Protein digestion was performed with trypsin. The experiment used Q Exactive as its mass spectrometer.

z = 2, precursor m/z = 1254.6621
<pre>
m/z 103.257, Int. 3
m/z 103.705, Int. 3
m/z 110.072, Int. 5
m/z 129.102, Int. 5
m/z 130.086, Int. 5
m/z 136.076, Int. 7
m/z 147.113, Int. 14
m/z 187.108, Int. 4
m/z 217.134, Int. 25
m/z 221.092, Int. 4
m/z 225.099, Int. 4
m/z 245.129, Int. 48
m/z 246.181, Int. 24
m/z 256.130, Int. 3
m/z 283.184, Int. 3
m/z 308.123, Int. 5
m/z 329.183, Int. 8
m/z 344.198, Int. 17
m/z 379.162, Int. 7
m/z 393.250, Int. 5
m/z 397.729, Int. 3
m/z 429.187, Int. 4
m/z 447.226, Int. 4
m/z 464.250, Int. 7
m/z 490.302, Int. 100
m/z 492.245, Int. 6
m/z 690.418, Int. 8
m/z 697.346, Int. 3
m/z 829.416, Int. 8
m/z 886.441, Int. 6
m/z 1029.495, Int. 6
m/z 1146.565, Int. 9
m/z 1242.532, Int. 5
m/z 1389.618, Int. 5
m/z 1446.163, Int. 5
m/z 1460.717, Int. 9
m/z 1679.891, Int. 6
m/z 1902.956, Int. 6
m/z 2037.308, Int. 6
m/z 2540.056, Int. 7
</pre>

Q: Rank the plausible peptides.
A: YGSALISHGFLNEATASVSLPFVK (99%)

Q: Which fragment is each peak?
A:
| m/z | ion |
|---|---|
| 110.072 | H immonium |
| 129.102 | y1-18 |
| 130.086 | y1-17 |
| 136.076 | Y immonium |
| 147.113 | y1 |
| 187.108 | SV internal |
| 217.134 | PF-28 internal |
| 221.092 | b2 |
| 225.099 | SH internal |
| 245.129 | PF internal |
| 246.181 | y2 |
| 308.123 | b3 |
| 329.183 | GSAL internal |
| 344.198 | PFV internal |
| 379.162 | b4 |
| 393.250 | y3 |
| 429.187 | SHGF internal |
| 464.250 | a5 |
| 490.302 | y4 |
| 492.245 | b5 |
| 690.418 | y6 |
| 829.416 | b8 |
| 886.441 | b9 |
| 1460.717 | b14 |
| 1679.891 | y16 |

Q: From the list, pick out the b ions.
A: b2, b3, b4, b5, b8, b9 and b14.

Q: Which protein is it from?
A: Major outer sheath protein (TPE_2758, S5ZXI9, Treponema pedis), residues 37 to 60.